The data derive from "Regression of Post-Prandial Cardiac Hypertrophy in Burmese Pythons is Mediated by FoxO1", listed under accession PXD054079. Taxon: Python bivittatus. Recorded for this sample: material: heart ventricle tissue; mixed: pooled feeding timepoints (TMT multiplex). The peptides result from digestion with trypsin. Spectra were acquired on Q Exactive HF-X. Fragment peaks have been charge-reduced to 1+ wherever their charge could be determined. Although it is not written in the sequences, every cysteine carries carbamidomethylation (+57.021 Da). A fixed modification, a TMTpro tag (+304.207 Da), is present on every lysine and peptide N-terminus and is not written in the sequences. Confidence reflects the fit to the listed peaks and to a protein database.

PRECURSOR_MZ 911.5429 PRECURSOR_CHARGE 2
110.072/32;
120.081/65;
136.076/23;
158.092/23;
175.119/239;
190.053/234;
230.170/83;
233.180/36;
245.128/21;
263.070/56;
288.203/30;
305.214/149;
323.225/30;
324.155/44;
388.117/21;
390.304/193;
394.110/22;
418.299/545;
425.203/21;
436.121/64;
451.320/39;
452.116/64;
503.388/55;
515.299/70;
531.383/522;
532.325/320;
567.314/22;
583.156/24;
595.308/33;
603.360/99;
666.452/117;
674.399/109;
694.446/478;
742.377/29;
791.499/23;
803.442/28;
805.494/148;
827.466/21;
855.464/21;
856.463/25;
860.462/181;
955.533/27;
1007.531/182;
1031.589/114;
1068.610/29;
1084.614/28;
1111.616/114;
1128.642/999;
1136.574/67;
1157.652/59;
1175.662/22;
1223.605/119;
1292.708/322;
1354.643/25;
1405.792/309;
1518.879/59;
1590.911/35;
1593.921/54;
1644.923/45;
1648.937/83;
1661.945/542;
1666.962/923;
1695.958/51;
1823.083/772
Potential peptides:
1. LLYPPETGLFLVR, 99%
Molecular formula: C82[13C]7H141N17[15N]2O21 | Calculated mass: 1821.0725 Da | Share of listed intensity explained: 43% | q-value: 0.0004 | From protein: Tyrosine-protein kinase (CSK, A0A9F2R4Q9) | Location: 95-107 | Precursor neutral mass: 1821.071 Da | Order not fixed by the main ion series: P5-E6, T7-G8, L9-V12
Identified fragments: 1128.642 y10 | 418.299 b1 | 531.383 b2 | 694.446 b3 | 175.119 y1 | 390.304 a1 | 305.214 whole tag | 805.494 y7 | 666.452 a3 | 1031.589 y9 | 1111.616 y10-NH3 | 120.081 imm. F | 1157.652 b8-H2O | 503.388 a2 | 324.155 internal PPE | 595.308 internal PPETGL | 158.092 y1-NH3 | 136.076 imm. Y | 791.499 b4 | 1175.662 b8 | 425.203 internal PPET